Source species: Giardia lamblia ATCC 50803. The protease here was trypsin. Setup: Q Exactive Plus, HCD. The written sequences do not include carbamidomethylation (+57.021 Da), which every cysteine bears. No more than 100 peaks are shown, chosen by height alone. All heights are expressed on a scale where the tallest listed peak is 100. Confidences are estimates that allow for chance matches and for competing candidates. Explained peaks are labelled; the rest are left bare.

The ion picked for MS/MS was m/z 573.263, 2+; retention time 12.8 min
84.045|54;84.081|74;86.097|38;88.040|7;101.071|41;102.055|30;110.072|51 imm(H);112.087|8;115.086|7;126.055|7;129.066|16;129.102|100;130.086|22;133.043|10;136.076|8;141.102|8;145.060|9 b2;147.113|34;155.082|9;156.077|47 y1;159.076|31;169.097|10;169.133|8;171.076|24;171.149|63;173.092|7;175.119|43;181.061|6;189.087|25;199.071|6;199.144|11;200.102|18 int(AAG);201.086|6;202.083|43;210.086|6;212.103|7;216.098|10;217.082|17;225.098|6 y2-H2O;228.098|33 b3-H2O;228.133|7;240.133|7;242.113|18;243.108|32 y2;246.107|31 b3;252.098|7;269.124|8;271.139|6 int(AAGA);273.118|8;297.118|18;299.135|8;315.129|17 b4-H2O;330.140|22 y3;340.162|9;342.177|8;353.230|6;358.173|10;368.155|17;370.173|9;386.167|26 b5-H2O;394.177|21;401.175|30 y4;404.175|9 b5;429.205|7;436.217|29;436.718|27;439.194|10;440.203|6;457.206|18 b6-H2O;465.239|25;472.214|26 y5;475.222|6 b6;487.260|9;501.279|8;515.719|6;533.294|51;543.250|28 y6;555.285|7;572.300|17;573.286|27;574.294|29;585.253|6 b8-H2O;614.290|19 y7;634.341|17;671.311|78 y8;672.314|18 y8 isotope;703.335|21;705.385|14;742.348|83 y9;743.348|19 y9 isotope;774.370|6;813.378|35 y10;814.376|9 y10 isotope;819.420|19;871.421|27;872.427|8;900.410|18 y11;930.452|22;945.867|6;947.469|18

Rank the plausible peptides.
SGTSAAGAAAASSH
Estimated probability: 99%
Not ruled out: none found

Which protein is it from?
Acetyl-CoA synthetase (GL50803_0013608, A0A644F3U0, Giardia intestinalis), residues 239 to 252.